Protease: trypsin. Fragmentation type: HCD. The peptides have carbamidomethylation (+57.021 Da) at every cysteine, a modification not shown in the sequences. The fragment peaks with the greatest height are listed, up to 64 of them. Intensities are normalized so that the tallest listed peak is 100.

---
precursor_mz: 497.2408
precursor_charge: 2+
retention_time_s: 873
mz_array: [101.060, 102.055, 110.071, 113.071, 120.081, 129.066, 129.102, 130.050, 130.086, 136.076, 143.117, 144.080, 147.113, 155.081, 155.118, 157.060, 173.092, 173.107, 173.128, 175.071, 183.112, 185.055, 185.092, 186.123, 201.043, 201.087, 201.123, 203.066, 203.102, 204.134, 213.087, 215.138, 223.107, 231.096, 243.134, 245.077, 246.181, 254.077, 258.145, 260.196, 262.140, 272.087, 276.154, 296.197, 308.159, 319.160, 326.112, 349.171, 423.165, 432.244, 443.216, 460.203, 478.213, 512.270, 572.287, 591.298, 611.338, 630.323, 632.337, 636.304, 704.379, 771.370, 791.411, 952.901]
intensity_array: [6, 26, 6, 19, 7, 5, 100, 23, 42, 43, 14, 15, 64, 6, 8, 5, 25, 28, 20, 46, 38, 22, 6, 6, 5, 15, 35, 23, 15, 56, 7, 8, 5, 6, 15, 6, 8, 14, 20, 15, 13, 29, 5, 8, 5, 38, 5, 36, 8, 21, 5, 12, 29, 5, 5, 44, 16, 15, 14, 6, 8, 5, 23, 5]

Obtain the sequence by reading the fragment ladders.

The precursor at m/z 497.2408, charge 2+, has a neutral mass of 992.467 Da.

Beginning at water plus a proton (19.018), read the y ions from the C-terminus:
y1 147.113: +128.095 = K
y2 262.140: +115.027 = D
y3 349.171: +87.031 = S
y4 478.213: +129.042 = E
y5 591.298: +113.085 = L/I
y6 704.379: +113.081 = L/I
y7 791.411: +87.032 = S
Delta (MH+ - last y): 202.06 = a gap consistent with A + M, or D + S

Combined: <202.06>SLLESDK. These steps give only the mass of each gap. Each L may be isoleucine.

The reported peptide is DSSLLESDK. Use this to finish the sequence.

- DS: calculated 202.059, observed 202.06
Its calculated mass is 992.466 Da, and the precursor gives 992.467.

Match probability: 99%
Fragment matches: 102.055 (Imm-E); 129.102 (y1-18); 130.086 (y1-17); 147.113 (y1); 175.071 (a2); 185.055 (b2-18); 203.066 (b2); 231.096 (y4-17^2+); 262.140 (y2); 272.087 (b3-18); 349.171 (y3); 460.203 (y4-18); 478.213 (y4); 591.298 (y5); 704.379 (y6); 791.411 (y7)